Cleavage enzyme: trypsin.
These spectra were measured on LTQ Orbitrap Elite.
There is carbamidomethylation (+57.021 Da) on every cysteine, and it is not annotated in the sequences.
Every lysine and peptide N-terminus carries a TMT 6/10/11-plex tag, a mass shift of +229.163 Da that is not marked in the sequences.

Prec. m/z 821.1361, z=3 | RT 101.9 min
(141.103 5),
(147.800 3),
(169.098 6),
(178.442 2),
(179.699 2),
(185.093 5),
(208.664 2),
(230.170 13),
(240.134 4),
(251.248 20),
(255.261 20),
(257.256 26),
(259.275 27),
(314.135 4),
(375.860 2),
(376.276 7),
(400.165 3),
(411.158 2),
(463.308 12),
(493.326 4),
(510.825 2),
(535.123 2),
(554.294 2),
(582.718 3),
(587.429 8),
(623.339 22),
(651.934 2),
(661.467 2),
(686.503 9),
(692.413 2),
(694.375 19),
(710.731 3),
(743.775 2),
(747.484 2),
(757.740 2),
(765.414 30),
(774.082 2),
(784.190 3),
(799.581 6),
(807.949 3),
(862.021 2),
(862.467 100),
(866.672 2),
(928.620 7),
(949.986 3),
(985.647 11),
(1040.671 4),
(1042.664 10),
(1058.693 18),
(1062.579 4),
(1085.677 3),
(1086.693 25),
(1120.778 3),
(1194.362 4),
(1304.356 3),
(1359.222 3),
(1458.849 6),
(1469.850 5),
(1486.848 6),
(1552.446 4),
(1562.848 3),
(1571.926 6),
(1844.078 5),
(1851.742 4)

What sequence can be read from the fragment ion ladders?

The precursor ion at m/z 821.1361 carries charge 3+, so its neutral mass is 2460.386 Da.

Reading from the C-terminal end, the y series starts at water plus a proton (19.018):
y1 376.276: +357.258 = K(+229.16)
y2 463.308: +87.032 = S
y3 623.339: +160.031 = C(+57.02)
y4 694.375: +71.036 = A
y5 765.414: +71.039 = A
y6 862.467: +97.053 = P
y8 1062.579: +200.112 = a gap, perhaps L/I + S, or T + V
From the final y ion to the whole peptide (MH+): 1398.81 = a stretch that the mass alone does not identify

Reading the b ions from the N-terminus, with a proton (1.007) as the start:
b1 587.429: +586.422 = K(+229.16) with the terminal +229.16
b2 686.503: +99.074 = V
b3 799.581: +113.078 = L/I
b4 928.620: +129.039 = E
b5 985.647: +57.027 = G
b6 1086.693: +101.046 = T
b? 1486.848: +400.155 = a stretch that the mass alone does not identify

b 1086.693 plus y 1062.579 differs from the neutral mass plus two protons by 313.13 = a stretch that the mass alone does not identify
b 1486.848 plus y 1062.579 differs from the neutral mass plus two protons by 87.03 = S
b 1486.848 plus y 862.467 differs from the neutral mass plus two protons by 113.09 = L/I

Sequence with mass gaps: KVLEGT[313.13 Da]SLPAACSK. I and L are not distinguished.

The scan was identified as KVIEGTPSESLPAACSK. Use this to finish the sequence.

- PSE: calculated 313.127, observed 313.13
Its calculated mass is 2460.387 Da, and the precursor gives 2460.386.

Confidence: 99%
Labelled peaks:
141.103 → int(PA-CO)
169.098 → int(PA)
185.093 → int(PS)
230.170 → intact tag
240.134 → int(PAA)
314.135 → int(PSE)
376.276 → y1
400.165 → int(PAAC)
463.308 → y2
493.326 → b5^2
587.429 → b1
623.339 → y3
686.503 → b2
694.375 → y4
765.414 → y5
799.581 → b3
862.467 → y6
928.620 → b4
985.647 → b5
1058.693 → a6
1062.579 → y8
1086.693 → b6
1458.849 → a10
1486.848 → b10